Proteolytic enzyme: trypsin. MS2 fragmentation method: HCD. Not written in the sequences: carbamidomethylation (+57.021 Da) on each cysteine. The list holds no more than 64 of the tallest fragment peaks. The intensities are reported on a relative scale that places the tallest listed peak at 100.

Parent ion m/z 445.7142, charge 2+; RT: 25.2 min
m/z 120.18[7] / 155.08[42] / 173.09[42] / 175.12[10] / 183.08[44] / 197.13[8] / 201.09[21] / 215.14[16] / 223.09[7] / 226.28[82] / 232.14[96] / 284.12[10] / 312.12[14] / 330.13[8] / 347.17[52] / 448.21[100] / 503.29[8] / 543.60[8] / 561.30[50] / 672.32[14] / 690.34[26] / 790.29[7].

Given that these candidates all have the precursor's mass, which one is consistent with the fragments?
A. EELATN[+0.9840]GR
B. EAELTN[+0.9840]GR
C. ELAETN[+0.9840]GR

B, sequence EAELTN[+0.9840]GR.

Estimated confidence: very high, 99%
Assignments:
a2	173.09
y1	175.12
b2-H2O	183.08
LT-H2O internal	197.13
b2	201.09
LT internal	215.14
y2	232.14
b3-H2O	312.12
b3	330.13
y3	347.17
y4	448.21
y5	561.30
y6-H2O	672.32
y6	690.34